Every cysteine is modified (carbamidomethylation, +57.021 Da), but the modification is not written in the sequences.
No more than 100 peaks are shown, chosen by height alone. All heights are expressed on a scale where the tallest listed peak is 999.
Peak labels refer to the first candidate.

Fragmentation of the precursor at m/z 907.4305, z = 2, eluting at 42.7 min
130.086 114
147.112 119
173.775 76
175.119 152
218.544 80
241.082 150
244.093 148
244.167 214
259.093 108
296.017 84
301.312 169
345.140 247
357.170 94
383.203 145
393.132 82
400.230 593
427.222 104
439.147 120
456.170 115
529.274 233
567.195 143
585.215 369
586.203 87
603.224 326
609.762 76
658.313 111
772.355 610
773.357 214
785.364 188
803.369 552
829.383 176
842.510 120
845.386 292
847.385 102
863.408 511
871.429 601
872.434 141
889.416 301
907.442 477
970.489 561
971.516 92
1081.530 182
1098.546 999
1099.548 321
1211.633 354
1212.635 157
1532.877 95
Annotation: 175.119 y1+, 241.082 b2-H2O+, 244.093 NE internal, 259.093 b2+, 345.140 ETN internal, 383.203 y3-NH3+, 400.230 y3+, 456.170 b4-H2O+, 529.274 y4+, 585.215 b5-H2O+, 586.203 b5-NH3+, 603.224 b5+, 658.313 y5+, 772.355 y6+, 773.357 y6+ isotope, 871.429 y7+, 872.434 y7+ isotope, 970.489 y8+, 1081.530 y9-NH3+, 1098.546 y9+, 1099.548 y9+ isotope, 1211.633 y10+, 1212.635 y10+ isotope
Hits:
* EETNEIQVVNEEPQR (firm, 99%)
PTMs: none; Molecular formula: C74H120N22O31; Monoisotopic mass: 1812.8490 Da; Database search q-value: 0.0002; From protein: Golgi membrane protein 1 (GOLM1, Q8NBJ4); Protein positions: 253-267; Protein's organism: Homo sapiens; Residues the ladder does not order: T3-E5, P13-Q14

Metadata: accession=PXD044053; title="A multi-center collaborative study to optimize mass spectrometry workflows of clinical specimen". The sample was prepared from Homo sapiens. The protease used was trypsin. The data were collected using HCD fragmentation.